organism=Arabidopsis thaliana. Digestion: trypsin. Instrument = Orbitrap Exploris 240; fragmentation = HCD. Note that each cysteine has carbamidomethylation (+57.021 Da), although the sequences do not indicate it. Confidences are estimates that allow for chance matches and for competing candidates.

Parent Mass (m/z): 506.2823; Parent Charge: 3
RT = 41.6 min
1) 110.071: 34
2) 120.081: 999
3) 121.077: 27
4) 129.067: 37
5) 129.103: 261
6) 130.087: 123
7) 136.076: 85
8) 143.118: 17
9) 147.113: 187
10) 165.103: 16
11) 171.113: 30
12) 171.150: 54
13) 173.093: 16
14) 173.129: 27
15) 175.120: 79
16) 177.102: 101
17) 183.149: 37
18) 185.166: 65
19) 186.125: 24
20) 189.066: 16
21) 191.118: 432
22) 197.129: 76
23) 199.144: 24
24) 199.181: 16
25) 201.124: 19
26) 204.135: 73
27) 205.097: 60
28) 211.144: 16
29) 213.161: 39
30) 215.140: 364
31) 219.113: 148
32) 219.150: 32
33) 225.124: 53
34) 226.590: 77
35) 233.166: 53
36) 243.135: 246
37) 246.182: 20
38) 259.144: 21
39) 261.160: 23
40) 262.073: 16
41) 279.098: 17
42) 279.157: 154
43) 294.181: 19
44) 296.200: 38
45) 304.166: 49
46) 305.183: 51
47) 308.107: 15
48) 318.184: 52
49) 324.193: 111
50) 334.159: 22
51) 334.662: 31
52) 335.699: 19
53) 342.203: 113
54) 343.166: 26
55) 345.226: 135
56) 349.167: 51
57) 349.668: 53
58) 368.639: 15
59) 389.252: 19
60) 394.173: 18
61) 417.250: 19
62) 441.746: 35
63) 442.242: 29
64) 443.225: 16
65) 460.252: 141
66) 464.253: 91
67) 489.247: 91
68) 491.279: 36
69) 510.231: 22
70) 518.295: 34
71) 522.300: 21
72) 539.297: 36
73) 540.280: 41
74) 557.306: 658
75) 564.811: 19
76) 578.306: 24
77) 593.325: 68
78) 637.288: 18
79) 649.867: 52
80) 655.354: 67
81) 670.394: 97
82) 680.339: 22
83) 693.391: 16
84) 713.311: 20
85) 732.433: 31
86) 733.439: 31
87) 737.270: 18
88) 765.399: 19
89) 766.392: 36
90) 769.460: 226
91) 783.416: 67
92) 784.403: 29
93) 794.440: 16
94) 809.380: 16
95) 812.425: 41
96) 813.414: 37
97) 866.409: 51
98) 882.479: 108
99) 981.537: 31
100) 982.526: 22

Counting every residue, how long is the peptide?
Number of residues: 14.

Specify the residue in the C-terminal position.
K (lysine).

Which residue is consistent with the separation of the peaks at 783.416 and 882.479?
The gap equals 99.063 and corresponds to valine (V), which has a residue mass of 99.068.

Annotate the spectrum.
147.113 = y1, 204.135 = y2, 305.183 = y3, 518.295 = y5, 655.354 = y6, 783.416 = y7, 882.479 = y8, 441.746 = y8++, 491.279 = y9++, 564.811 = y10++, 593.325 = y11++, 649.867 = y12++, 219.113 = b2, 129.103 = y1-H2O, 130.087 = y1-NH3, 186.125 = y2-H2O, 765.399 = y7-H2O, 766.392 = y7-NH3, 982.526 = b9-NH3, 191.118 = a2, 143.118 = int. LG-CO, 171.113 = int. LG, 171.150 = int. VV-CO, 173.129 = int. VT-CO, 177.102 = int. GF-CO, 199.144 = int. VV, 201.124 = int. VT, 205.097 = int. GF, 233.166 = int. FL-CO, 261.160 = int. FL, 304.166 = int. GFV, 318.184 = int. FLG, 417.250 = int. LGFV, 110.071 = Imm-H, 120.081 = Imm-F

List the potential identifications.
AFLGFVVQHNVTGK [almost certain]